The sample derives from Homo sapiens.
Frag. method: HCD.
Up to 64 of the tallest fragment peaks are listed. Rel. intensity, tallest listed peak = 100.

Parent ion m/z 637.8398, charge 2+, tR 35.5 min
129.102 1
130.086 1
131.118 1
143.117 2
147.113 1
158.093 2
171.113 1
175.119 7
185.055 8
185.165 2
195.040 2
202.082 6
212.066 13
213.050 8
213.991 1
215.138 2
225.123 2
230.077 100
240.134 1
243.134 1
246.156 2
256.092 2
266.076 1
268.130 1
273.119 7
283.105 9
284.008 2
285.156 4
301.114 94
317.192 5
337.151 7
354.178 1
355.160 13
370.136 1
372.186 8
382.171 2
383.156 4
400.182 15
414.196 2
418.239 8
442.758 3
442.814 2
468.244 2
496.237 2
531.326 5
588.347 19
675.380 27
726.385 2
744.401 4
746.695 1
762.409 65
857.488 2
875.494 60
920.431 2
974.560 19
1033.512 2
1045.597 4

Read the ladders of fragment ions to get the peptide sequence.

With m/z 637.8398 and charge 2+, the precursor has a neutral mass of 1273.665 Da.

y ladder from the C-terminus, baseline water + proton = 19.018:
y1 175.119: +156.101 = R
y2 246.156: +71.037 = A
y3 317.192: +71.036 = A
y4 418.239: +101.047 = T
y5 531.326: +113.087 = L/I
y6 588.347: +57.021 = G
y7 675.380: +87.033 = S
y8 762.409: +87.029 = S
y9 875.494: +113.085 = L/I
y10 974.560: +99.066 = V
y11 1045.597: +71.037 = A
What remains between the final y ion and the whole peptide (MH+)? 229.08 = a gap, perhaps D + N

b series, read from the N-terminus, beginning at a proton (1.007):
b2 230.077: +229.070 = a gap, perhaps D + N
b3 301.114: +71.037 = A
b4 400.182: +99.068 = V

So far the sequence reads [229.070 Da]AVLSSGLTAAR, with masses in place of the unread parts. I and L are not distinguished.

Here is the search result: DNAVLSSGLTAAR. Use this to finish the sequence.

229.070 Da is DN, whose residues add up to 229.070.
Total: 1273.663 Da calculated, 1273.665 Da from the precursor.

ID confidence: very high, 99%
Identified fragments: [(230.077, "b2"), (301.114, "b3"), (762.409, "y8"), (875.494, "y9"), (675.380, "y7"), (588.347, "y6"), (974.560, "y10"), (400.182, "b4"), (212.066, "b2-H2O"), (283.105, "b3-H2O"), (418.239, "y4"), (372.186, "a4"), (213.050, "b2-NH3"), (175.119, "y1"), (273.119, "a3"), (202.082, "a2"), (531.326, "y5"), (317.192, "y3"), (744.401, "y8-H2O"), (285.156, "internal NAV"), (1045.597, "y11"), (383.156, "b4-NH3"), (215.138, "internal LT"), (143.117, "internal AV-CO"), (857.488, "y9-H2O"), (382.171, "b4-H2O"), (246.156, "y2"), (496.237, "b5-NH3"), (158.093, "y1-NH3"), (171.113, "internal AV")]